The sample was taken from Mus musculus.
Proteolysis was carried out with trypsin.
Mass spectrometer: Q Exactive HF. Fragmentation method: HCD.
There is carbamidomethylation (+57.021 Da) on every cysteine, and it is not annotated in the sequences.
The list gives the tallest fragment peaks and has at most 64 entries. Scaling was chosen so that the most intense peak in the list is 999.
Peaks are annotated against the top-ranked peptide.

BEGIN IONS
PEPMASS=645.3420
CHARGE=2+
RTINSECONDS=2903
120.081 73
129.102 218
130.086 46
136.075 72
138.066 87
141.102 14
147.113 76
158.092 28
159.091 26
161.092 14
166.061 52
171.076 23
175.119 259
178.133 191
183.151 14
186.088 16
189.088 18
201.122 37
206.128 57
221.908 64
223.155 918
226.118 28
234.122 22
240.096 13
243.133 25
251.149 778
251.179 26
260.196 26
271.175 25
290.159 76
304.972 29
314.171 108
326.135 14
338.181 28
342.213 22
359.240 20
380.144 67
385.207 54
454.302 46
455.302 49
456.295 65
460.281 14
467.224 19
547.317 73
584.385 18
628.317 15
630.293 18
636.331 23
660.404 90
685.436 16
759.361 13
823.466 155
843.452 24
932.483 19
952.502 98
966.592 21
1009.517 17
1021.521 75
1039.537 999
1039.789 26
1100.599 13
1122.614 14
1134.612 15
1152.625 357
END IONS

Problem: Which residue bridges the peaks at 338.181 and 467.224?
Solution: Spacing 129.043 -> glutamate (E), residue mass 129.043.

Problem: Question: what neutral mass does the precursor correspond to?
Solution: Evaluating 2 × (m/z − 1.00728) gives 1288.669 Da.

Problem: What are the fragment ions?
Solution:
175.119,y1 +R
359.240,y3 +AL
547.317,y5 +ST
660.404,y6 +I
823.466,y7 +Y
952.502,y8 +E
1039.537,y9 +S
1152.625,y10 +L
251.149,b2 +HL
338.181,b3 +S
467.224,b4 +E
630.293,b5 +Y
158.092,y1-NH3
271.175,y2-NH3
342.213,y3-NH3
1021.521,y9-H2O
1134.612,y10-H2O
223.155,a2
161.092,ST-CO internal
171.076,ST-H2O internal
189.088,ST internal
201.122,LS internal
380.144,SEY internal
136.075,immonium Y

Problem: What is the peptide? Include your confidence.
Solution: HLSEYISTALR 0.99